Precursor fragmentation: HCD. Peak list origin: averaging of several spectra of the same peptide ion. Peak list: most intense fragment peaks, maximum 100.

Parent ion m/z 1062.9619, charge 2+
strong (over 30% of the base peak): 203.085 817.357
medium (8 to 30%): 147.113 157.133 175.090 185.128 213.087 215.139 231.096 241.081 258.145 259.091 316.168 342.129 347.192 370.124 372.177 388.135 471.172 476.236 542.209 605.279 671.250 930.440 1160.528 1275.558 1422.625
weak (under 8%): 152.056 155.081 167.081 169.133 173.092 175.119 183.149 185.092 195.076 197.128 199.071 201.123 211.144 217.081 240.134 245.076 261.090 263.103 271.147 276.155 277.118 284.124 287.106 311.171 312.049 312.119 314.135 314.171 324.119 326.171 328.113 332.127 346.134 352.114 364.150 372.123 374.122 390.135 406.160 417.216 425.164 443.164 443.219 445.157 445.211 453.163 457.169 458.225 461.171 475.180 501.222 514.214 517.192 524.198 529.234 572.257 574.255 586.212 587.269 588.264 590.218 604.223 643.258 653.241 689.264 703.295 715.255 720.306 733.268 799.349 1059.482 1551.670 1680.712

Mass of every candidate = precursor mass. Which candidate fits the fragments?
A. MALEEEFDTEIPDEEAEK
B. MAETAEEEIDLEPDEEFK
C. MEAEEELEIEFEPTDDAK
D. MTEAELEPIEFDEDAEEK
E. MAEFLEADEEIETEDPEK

Pick A, MALEEEFDTEIPDEEAEK. The matched b and y ions number 19 for A, 3 for B, 5 for C, 4 for D and 4 for E.

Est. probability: 0.99
Peaks accounted for: 147.113 [y1]; 157.133 [internal AL-CO]; 175.090 [a2]; 183.149 [internal IP-CO]; 185.092 [internal PD-CO]; 185.128 [internal AL]; 199.071 [internal DT-H2O]; 203.085 [b2]; 211.144 [internal IP]; 213.087 [internal PD]; 217.081 [internal DT]; 231.096 [internal TE]; 241.081 [internal EE-H2O]; 245.076 [internal DE]; 258.145 [y2-H2O]; 259.091 [internal EE]; 263.103 [internal FD]; 276.155 [y2]; 277.118 [internal EF]; 314.171 [internal ALE]; 316.168 [b3]; 324.119 [internal PDE-H2O]; 326.171 [internal IPD]; 342.129 [internal PDE]; 346.134 [internal FDT-H2O]; 347.192 [y3]; 364.150 [internal FDT]; 370.124 [internal EEE-H2O]; 372.177 [internal LEE]; 374.122 [internal DEE]; 388.135 [internal EEE]; 406.160 [internal EEF]; 417.216 [a4]; 443.219 [internal ALEE]; 445.157 [internal DEEA]; 445.211 [b4]; 458.225 [y4-H2O]; 471.172 [internal PDEE]; 476.236 [y4]; 501.222 [internal LEEE]; 542.209 [internal PDEEA]; 572.257 [y10-NH3 2+]; 574.255 [b5]; 587.269 [y5-H2O]; 588.264 [y5-H2O M+1]; 605.279 [y5]; 671.250 [internal PDEEAE]; 703.295 [b6]; 720.306 [y6]; 799.349 [y7-H2O]; 817.357 [y7]; 930.440 [y8]; 1059.482 [y9]; 1160.528 [y10]; 1275.558 [y11]; 1422.625 [y12]; 1551.670 [y13]; 1680.712 [y14]